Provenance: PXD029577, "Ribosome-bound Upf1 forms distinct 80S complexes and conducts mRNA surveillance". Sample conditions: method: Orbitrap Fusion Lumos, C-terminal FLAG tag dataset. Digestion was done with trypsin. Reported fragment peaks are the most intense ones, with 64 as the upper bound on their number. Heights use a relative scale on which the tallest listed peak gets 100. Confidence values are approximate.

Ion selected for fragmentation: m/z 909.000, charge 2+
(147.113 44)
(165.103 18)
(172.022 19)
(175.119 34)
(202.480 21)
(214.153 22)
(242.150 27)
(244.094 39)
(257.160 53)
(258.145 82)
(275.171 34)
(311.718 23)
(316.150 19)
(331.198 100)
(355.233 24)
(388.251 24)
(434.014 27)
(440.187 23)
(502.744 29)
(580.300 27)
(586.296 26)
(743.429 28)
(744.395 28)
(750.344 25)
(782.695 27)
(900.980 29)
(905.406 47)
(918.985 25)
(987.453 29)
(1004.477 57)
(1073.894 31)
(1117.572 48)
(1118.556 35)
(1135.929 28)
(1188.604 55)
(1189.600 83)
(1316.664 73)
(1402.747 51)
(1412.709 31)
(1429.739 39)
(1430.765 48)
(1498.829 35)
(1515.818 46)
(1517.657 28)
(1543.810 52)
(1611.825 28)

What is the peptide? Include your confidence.
QGGYLRDDVIAQLIQK, probability 99%

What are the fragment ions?
ion	m/z
y1	147.113
y2-H2O	257.160
y2-NH3	258.145
y2	275.171
int(QLI)	355.233
y3	388.251
b9++	502.744
b11-NH3++	586.296
b8	905.406
b9-NH3	987.453
b9	1004.477
b10	1117.572
b11	1188.604
b12	1316.664
b13-NH3	1412.709
b13	1429.739

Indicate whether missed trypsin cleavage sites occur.
1, after R6.

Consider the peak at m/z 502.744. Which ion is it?
m/z 502.744 is assigned as b9++, that is, the first 9 residues (QGGYLRDDV), charge 2+.